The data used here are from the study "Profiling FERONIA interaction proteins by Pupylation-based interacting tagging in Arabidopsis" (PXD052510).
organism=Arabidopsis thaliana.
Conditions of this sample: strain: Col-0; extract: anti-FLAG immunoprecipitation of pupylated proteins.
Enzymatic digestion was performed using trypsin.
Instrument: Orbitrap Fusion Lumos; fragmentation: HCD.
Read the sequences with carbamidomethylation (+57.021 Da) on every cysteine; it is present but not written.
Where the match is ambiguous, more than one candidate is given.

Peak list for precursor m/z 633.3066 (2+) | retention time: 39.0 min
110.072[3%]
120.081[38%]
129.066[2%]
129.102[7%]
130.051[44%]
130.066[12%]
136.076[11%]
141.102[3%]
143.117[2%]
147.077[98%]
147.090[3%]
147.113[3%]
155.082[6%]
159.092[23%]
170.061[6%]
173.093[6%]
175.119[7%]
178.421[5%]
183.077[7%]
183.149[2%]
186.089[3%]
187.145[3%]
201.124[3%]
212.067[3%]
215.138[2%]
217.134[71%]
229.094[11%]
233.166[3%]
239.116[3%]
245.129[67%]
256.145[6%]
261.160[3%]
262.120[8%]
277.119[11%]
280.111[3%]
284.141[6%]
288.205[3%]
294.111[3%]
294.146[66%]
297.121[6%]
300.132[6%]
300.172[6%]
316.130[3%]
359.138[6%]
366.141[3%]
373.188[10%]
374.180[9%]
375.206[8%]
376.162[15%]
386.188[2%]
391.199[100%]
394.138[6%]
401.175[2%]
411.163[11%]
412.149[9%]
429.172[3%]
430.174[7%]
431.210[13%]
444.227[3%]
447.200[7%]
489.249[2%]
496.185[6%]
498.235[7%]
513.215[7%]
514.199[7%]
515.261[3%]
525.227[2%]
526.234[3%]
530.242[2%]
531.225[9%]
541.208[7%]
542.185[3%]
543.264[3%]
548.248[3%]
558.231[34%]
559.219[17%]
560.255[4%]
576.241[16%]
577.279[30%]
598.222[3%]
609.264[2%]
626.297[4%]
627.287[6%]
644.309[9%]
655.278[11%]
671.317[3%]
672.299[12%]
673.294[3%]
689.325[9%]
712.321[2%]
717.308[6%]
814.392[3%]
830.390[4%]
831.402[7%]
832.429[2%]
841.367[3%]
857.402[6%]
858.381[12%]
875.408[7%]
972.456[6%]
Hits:
* EANNFLWPFQ, probability 0.99
Modifications: none
Formula: C61H80N14O16
Theoretical neutral mass: 1264.5877 Da
Matched intensity: 76%
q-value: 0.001
Neutral mass: 1264.599 Da
Termini: one end was not made by the enzyme
Fragment annotation: 120.081: immonium F, 129.066: y1-H2O, 130.051: y1-NH3, 147.077: y1, 159.092: immonium W, 173.093: a2, 183.077: b2-H2O, 186.089: int. AN, 217.134: int. PF-CO, 229.094: int. NN, 233.166: int. FL-CO, 245.129: int. PF, 256.145: int. WP-CO, 261.160: int. FL, 262.120: int. NF, 277.119: y2-NH3, 284.141: int. WP, 294.146: y2, 297.121: b3-H2O, 300.132: int. ANN, 300.172: int. LW, 373.188: y3-H2O, 375.206: int. NFL, 376.162: int. NNF, 391.199: y3, 411.163: b4-H2O, 412.149: b4-NH3, 429.172: b4, 431.210: int. WPF, 447.200: int. ANNF, 489.249: int. NNFL, 548.248: a5, 558.231: b5-H2O, 559.219: b5-NH3, 560.255: y4-NH3, 576.241: b5, 577.279: y4, 671.317: b6-H2O, 672.299: b6-NH3, 689.325: b6, 857.402: b7-H2O, 858.381: b7-NH3, 875.408: b7, 972.456: b8